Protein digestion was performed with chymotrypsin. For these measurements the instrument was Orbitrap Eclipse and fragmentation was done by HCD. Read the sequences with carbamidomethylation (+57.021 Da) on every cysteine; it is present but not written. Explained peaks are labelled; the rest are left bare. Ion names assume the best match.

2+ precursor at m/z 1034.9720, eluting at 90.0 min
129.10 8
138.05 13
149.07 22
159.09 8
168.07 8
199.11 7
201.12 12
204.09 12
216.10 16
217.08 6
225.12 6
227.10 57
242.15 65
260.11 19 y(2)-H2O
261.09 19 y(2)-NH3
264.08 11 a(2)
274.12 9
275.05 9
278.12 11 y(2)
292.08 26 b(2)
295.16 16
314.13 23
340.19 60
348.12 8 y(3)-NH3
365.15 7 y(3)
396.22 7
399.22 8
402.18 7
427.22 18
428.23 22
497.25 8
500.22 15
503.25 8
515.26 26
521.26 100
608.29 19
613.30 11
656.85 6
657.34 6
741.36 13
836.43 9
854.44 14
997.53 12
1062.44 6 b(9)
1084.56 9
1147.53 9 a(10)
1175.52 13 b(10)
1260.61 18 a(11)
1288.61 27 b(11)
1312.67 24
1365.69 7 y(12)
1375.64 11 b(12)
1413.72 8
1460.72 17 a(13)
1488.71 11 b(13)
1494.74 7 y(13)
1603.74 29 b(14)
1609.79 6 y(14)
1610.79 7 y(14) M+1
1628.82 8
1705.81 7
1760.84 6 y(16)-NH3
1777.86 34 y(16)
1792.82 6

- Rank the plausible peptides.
  MCPADETRTIISLDTSQM [99%]

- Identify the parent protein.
  Alkyldihydroxyacetonephosphate synthase, peroxisomal (AGPS, O00116), residues 246 to 263.

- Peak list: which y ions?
  y2, y3, y12, y13, y14 and y16.

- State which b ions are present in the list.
  b2, b9, b10, b11, b12, b13 and b14.